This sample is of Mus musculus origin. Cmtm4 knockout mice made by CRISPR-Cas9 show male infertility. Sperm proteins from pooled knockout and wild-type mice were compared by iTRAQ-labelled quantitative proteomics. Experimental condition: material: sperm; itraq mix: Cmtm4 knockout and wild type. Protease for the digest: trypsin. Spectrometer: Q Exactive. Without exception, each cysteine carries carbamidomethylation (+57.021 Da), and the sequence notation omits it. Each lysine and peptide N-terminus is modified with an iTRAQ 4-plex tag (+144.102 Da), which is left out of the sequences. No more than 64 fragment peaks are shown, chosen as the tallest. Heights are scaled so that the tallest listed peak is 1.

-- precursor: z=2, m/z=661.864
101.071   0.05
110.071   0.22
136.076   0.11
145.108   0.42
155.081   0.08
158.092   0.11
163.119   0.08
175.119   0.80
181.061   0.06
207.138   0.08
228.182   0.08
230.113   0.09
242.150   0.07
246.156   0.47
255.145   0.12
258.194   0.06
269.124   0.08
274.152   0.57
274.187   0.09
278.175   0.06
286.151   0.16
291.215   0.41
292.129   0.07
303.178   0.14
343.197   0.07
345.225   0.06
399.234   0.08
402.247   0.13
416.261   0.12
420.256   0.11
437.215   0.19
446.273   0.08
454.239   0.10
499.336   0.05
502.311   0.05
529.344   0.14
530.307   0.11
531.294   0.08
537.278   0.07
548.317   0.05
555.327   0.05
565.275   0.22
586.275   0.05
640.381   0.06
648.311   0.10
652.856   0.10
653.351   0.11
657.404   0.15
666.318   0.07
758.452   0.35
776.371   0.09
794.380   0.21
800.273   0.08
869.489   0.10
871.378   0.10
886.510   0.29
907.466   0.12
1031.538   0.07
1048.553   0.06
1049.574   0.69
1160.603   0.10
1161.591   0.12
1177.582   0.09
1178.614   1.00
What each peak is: 175.119 (y1), 303.178 (y2), 416.261 (y3), 529.344 (y4), 657.404 (y5), 758.452 (y6), 886.510 (y7), 1049.574 (y8), 274.152 (b1), 437.215 (b2), 565.275 (b3), 666.318 (b4), 794.380 (b5), 907.466 (b6), 158.092 (y1-NH3), 286.151 (y2-NH3), 399.234 (y3-NH3), 640.381 (y5-NH3), 869.489 (y7-NH3), 648.311 (b4-H2O), 776.371 (b5-H2O), 246.156 (a1), 537.278 (a3), 652.856 (prec-H2O^2+), 653.351 (prec-NH3^2+), 230.113 (internal-QT), 242.150 (internal-QL), 292.129 (internal-YQ), 343.197 (internal-TQL), 101.071 (Imm-Q), 136.076 (Imm-Y), 145.108 (whole tag)
Rank 1: EYQTQLIQR
Estimated probability: 99%
PTMs: only the fixed ones
Chemical formula: C55[13C]3H95N16[15N]O18
Share of listed intensity explained: 62%
Backbone bonds with an ion: 8 of 8
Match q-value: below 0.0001
Protein match: Cytoplasmic dynein 1 heavy chain 1 (Dync1h1, Q9JHU4)
Residues: 601-609
Order not shown by the fragments: none